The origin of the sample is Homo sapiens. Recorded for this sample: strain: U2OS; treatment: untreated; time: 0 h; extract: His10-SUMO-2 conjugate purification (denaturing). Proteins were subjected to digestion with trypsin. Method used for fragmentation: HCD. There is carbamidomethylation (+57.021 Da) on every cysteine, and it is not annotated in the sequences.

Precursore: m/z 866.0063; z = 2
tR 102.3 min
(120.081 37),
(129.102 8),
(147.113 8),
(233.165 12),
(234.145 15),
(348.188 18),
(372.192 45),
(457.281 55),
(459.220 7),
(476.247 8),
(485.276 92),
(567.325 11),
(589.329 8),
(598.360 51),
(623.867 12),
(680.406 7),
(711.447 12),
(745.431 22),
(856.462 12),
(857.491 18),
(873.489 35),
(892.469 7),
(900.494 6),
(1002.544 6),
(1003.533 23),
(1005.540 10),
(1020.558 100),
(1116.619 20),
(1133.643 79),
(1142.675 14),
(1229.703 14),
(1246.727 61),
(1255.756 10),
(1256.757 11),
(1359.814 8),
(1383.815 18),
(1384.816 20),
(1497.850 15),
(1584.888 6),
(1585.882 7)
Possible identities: {"[Gln->pyro-Glu]-QIFILLFQRLQNSK": "confident"}
Modified residues: cyclisation to pyroglutamate on the N-terminus; Mass error: +5.8 ppm
Assignments: 120.081 -> immonium F, 129.102 -> y1-18, 147.113 -> y1, 234.145 -> y2, 348.188 -> y3, 372.192 -> b3, 457.281 -> a4, 459.220 -> y4-17, 476.247 -> y4, 485.276 -> b4, 567.325 -> y9^2+, 589.329 -> y5, 598.360 -> b5, 623.867 -> y10^2+, 680.406 -> y11^2+, 711.447 -> b6, 745.431 -> y6, 856.462 -> y7-17, 857.491 -> precursor-17^2+, 873.489 -> y7, 1002.544 -> y8-18, 1003.533 -> y8-17, 1020.558 -> y8, 1116.619 -> y9-17, 1133.643 -> y9, 1142.675 -> b9, 1229.703 -> y10-17, 1246.727 -> y10, 1255.756 -> b10, 1256.757 -> b10 isotope, 1359.814 -> y11, 1383.815 -> b11, 1384.816 -> b11 isotope, 1497.850 -> b12, 1584.888 -> b13, 1585.882 -> b13 isotope